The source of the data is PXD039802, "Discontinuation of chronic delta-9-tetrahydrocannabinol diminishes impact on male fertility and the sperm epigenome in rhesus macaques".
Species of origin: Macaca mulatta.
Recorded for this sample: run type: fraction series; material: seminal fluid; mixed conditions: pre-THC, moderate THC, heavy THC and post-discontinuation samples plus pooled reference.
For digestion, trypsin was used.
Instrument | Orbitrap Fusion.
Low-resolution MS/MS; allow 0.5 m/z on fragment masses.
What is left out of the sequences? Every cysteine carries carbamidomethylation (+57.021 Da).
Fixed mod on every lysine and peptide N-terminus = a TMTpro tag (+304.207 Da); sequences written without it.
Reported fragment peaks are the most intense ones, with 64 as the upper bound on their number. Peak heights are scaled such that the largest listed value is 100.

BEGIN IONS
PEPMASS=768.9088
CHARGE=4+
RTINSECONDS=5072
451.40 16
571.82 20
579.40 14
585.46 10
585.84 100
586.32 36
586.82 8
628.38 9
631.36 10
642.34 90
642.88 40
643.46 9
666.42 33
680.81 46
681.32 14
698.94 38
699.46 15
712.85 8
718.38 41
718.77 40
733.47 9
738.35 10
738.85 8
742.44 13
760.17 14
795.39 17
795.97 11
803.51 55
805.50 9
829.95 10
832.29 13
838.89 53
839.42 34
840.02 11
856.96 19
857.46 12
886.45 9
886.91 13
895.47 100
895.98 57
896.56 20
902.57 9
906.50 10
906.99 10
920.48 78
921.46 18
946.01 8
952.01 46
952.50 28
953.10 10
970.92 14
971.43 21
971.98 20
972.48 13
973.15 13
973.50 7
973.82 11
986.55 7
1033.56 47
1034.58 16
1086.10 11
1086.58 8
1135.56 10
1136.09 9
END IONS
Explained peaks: y1 at 451.40 | y2 at 579.40 | y3 at 666.42 | y4 at 803.51 | y5 at 902.57 | y10(2+) at 738.35 | y11(2+) at 795.39 | y12(2+) at 838.89 | y13(2+) at 895.47 | y14(2+) at 952.01 | y16(3+) at 718.77 | b4 at 805.50 | b5 at 920.48 | b6 at 1033.56 | b7(2+) at 585.84 | b8(2+) at 642.34 | b9(2+) at 698.94 | b10(2+) at 742.44 | b12(2+) at 856.96 | b13(2+) at 906.50 | b14(2+) at 986.55 | b16(2+) at 1086.10 | b17(2+) at 1135.56 | y15(3+) or y9(2+) at 680.81 | b5+i at 921.46 | b6+i at 1034.58
Peptide candidates:
1) LQCVDLHIISNDVCAQVHSQK, probability 0.99
Modified residues: only the fixed ones | Formula: C119[13C]14H220N34[15N]4O40S2 | Explained intensity: 60% | Cleavages seen: 16 of 20 | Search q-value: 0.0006 | Neutral mass: 3071.606 Da